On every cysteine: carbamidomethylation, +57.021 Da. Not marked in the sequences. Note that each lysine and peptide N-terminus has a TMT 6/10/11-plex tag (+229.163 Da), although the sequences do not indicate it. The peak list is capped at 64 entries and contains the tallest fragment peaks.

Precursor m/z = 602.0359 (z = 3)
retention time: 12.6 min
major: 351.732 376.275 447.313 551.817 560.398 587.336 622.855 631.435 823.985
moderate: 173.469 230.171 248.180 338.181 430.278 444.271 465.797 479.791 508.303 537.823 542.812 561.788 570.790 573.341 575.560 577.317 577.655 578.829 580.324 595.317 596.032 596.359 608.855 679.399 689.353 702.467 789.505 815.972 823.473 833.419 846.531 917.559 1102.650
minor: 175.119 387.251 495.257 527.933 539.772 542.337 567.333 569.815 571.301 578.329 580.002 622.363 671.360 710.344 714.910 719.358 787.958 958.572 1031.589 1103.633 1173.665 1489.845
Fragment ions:
ion	m/z
intact tag	230.171
b2++	351.732
y1	376.275
b3++	387.251
b4++	444.271
y2	447.313
b5++	479.791
b6++	508.303
b7-H2O++	542.812
b7++	551.817
y3	560.398
b8-H2O++	578.329
b8-NH3++	578.829
b8++	587.336
precursor-H2O+++	596.032
precursor-NH3+++	596.359
b9++	622.855
y4	631.435
b10++	679.399
b11++	714.910
y6	789.505
y7	846.531
y8	917.559
b5	958.572
y10	1102.650
b8	1173.665
Call: KDANAGSAAIAK - very high
Intensity explained: 60%
From protein: Golgi apparatus protein 1 (CHLRE_12g512000v5, A0A2K3D2H8)
Residues: 69-80
Observed mass: 1803.086 Da

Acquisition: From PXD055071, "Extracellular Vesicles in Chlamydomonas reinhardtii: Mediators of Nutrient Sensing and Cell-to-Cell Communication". Sampled organism(s): Chlamydomonas reinhardtii. Recorded for this sample: material: extracellular vesicles from culture medium. Proteolysis: trypsin. Fragmentation was carried out by HCD, with Orbitrap Fusion as the instrument.